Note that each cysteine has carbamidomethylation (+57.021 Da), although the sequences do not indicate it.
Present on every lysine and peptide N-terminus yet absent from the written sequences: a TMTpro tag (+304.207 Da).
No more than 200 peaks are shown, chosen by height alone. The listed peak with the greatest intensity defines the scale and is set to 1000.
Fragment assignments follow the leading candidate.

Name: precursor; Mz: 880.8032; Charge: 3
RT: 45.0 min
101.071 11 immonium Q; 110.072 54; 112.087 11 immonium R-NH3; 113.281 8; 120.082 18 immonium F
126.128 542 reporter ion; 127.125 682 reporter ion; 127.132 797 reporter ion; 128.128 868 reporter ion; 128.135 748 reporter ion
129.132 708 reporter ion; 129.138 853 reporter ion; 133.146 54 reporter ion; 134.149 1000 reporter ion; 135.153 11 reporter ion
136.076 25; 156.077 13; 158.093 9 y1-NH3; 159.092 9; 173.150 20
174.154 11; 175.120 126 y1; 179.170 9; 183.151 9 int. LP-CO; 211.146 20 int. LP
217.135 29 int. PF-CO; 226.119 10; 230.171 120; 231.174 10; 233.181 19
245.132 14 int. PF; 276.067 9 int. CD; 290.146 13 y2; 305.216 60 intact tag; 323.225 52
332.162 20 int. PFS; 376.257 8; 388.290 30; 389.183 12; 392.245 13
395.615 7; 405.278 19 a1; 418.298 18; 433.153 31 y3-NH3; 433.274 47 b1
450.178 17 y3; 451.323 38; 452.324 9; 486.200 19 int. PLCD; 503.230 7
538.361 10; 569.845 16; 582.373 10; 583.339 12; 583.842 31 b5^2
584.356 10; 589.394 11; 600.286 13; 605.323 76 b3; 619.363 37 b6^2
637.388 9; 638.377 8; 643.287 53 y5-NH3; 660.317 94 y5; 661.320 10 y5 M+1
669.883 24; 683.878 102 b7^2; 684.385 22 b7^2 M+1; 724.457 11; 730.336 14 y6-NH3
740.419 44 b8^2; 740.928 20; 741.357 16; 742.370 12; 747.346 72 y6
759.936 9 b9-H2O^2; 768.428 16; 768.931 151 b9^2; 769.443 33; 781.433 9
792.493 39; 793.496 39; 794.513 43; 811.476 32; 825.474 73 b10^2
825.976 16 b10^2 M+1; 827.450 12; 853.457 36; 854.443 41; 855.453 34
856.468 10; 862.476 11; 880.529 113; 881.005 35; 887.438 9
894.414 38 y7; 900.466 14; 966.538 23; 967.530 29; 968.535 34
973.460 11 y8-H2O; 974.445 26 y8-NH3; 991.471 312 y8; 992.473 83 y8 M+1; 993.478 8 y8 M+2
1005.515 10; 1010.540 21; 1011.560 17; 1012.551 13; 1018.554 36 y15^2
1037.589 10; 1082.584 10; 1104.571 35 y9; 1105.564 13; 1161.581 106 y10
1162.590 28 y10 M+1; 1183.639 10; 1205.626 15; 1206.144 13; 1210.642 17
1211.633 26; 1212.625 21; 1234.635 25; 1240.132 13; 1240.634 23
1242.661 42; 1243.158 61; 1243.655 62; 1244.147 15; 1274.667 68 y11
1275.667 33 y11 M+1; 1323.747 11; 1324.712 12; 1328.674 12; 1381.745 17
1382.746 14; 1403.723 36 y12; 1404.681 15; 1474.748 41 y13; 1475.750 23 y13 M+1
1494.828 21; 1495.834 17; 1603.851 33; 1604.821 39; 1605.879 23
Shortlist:
1) QGDKEAELGLPFSPLCDR - 99%
Modified residues: only the fixed ones; Theoretical neutral mass: 2639.3874 Da; Backbone bonds with an ion: 14 of 17

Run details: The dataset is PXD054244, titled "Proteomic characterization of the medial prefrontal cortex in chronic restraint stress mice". Biological source: Mus musculus. Recorded for this sample: material: medial prefrontal cortex. Peptides were produced with trypsin as the protease. Instrument used: Orbitrap Fusion Lumos.